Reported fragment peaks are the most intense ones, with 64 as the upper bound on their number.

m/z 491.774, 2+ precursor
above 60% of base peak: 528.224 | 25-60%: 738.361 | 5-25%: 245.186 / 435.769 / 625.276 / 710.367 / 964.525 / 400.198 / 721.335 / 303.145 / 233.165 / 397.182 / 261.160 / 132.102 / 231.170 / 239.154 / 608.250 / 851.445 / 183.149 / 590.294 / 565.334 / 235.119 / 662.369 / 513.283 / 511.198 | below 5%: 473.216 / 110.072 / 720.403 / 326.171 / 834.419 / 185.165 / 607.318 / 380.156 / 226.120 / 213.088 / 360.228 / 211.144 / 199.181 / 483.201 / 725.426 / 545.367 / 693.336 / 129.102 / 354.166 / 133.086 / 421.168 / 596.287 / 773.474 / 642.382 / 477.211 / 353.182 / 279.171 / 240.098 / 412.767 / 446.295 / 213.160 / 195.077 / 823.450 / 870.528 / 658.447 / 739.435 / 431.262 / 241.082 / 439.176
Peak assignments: {"132.102": "y1 +L", "245.186": "y2 +L", "528.224": "b5", "625.276": "b6 +P", "738.361": "b7 +L", "851.445": "b8 +L", "511.198": "b5-NH3", "608.250": "b6-NH3", "721.335": "b7-NH3", "834.419": "b8-NH3", "710.367": "a7", "823.450": "a8", "226.120": "int PQ", "397.182": "int PQGN", "607.318": "int PQGNPL"}
Match: MPQGNPLLL, 98%
Mods: none
Calculated mass: 981.5317 Da
Protein: Sorting nexin-8 (SNX8, Q9Y5X2)
Residues: 56-64
Observed mass: 981.533 Da
Order not fixed by the main ion series: M1-N5
Probable second peptide in the scan: LPDIVSKVL, charge 2, m/z 492.31; its peaks: b2 211.144, y2 231.170, b3 326.171, y4 446.295, y5 545.367, y6 658.447, y7 773.474, y8 870.528

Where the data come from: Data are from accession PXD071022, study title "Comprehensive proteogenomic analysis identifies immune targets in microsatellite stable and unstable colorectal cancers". The specimen is from Homo sapiens. Note that the peptides were measured with no protease digestion. What were the spectra measured on? Orbitrap Ascend.